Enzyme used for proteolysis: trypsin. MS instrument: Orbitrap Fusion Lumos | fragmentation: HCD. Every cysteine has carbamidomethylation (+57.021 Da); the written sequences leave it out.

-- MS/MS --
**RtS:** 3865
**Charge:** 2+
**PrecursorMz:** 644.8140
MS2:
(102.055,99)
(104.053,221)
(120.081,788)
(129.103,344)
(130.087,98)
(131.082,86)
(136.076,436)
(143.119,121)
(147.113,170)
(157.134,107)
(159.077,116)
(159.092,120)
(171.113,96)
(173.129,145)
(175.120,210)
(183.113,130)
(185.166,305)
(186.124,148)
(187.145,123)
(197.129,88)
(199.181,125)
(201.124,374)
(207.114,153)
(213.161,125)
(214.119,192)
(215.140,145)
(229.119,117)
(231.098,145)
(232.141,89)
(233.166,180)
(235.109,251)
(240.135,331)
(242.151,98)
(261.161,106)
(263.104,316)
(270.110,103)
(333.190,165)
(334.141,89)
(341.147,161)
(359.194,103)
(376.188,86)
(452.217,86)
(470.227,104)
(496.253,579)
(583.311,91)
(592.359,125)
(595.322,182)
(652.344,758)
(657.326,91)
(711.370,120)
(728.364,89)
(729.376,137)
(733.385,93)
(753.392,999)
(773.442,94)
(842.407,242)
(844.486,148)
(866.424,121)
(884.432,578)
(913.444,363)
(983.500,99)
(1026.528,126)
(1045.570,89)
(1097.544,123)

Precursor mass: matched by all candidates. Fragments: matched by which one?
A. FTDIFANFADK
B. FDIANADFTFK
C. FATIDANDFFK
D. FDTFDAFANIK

Result: B, FDIANADFTFK.

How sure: very strong
Identified fragments: immonium F (120.081) | y1-18 (129.103) | y1-17 (130.087) | y1 (147.113) | a2 (235.109) | b2 (263.104) | internal ADF (334.141) | b3 (376.188) | y5 (657.326) | y6 (728.364) | y7 (842.407) | y8 (913.444) | y9 (1026.528)